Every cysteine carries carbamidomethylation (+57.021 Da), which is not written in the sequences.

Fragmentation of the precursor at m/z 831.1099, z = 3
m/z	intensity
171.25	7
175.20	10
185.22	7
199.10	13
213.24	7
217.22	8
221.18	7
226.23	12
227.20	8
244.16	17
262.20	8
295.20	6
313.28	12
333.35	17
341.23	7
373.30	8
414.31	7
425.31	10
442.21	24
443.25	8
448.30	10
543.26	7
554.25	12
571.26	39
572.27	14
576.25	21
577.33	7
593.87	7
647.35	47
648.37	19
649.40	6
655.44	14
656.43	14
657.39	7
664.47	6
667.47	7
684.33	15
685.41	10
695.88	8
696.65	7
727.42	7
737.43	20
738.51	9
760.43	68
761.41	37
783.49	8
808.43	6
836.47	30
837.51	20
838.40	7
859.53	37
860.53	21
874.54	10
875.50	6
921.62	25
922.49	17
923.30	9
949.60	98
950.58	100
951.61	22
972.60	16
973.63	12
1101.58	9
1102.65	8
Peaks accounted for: 949.60 is b9, 760.43 is y7, 647.35 is y6, 761.41 is y7 isotope, 859.53 is y8, 836.47 is b8, 921.62 is a9, 576.25 is y5, 860.53 is y8 isotope, 837.51 is b8 isotope, 737.43 is b7, 648.37 is y6 isotope, 333.35 is y3, 244.16 is y2-H2O, 972.60 is y9, 973.63 is y9 isotope, 448.30 is y4, 175.20 is y1, 738.51 is b7 isotope, 1101.58 is y10, 695.88 is b13 2+, 262.20 is y2, 1102.65 is y10 isotope, 213.24 is b2, 185.22 is a2, 577.33 is y5 isotope
What it could be: {"(+26)-EGTRPAVVIPTNEELVIAQDASR": "25%"}
Neutral mass: 2490.308 Da

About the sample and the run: Sample conditions: organism: Salmonella enterica serovar Typhimurium; material: cells; medium: M9CA medium with glucose. The protease used was trypsin. Data were collected on Orbitrap Fusion Lumos. Expect fragment mass errors of up to 0.5 m/z.